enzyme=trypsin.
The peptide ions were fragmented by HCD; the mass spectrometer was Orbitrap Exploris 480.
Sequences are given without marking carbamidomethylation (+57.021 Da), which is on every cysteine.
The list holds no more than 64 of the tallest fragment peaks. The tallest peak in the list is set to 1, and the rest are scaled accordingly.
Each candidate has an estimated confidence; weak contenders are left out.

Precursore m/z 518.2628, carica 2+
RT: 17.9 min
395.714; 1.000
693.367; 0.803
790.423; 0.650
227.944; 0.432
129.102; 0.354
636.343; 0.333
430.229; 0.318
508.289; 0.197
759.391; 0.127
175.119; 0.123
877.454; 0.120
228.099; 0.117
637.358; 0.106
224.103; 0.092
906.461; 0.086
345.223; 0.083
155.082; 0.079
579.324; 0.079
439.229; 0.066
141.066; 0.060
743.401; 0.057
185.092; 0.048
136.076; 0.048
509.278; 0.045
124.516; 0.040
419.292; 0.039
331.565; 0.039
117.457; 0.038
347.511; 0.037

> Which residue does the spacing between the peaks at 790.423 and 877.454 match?
The spacing of 87.031 matches serine (S), whose residue mass is 87.032.

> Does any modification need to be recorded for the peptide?
None.

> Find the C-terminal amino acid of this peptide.
Residue: arginine (R).

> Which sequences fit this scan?
1. ASSPGGAYVAR [0.90]

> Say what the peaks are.
m/z 175.119: y1
m/z 345.223: y3
m/z 508.289: y4
m/z 579.324: y5
m/z 636.343: y6
m/z 693.367: y7
m/z 790.423: y8
m/z 395.714: y8++
m/z 877.454: y9
m/z 439.229: y9++
m/z 430.229: y9-H2O++
m/z 141.066: b2-H2O
m/z 228.099: b3-H2O
m/z 155.082: PG internal
m/z 185.092: SP internal
m/z 136.076: Imm-Y